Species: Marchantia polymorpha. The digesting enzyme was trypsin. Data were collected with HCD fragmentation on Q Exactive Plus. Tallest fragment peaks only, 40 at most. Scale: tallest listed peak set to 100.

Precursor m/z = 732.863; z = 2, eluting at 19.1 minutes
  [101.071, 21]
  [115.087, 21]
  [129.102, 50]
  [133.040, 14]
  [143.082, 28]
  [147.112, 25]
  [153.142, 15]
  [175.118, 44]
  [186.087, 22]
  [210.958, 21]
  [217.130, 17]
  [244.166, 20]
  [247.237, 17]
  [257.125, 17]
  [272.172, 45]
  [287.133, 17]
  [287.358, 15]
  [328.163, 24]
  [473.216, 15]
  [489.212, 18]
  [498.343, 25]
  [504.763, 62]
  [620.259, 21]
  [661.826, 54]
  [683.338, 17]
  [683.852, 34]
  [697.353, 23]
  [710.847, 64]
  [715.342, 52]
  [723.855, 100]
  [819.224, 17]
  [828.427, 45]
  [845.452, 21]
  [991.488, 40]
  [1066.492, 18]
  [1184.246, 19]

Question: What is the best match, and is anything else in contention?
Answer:
1. AAGQEYGTTTGRPR [0.99]

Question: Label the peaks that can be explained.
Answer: 101.071 Q immonium | 115.087 a(2) | 143.082 b(2) | 175.118 y(1) | 186.087 internal-GQ | 257.125 internal-AGQ | 272.172 y(2) | 328.163 b(4) | 504.763 y(9)²⁺ | 620.259 b(6) | 661.826 y(12)²⁺ | 697.353 y(13)²⁺ | 723.855 precursor-H2O²⁺ | 828.427 y(8)-NH3 | 845.452 y(8) | 991.488 y(9)-NH3

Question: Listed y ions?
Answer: y1, y2, y8, y9, y12 and y13.

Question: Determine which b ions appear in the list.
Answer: b2, b4 and b6.

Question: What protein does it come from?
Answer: Adenylosuccinate synthetase, chloroplastic (PURA, A0A176VFQ6), residues 382 to 395.

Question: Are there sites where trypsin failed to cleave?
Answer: None.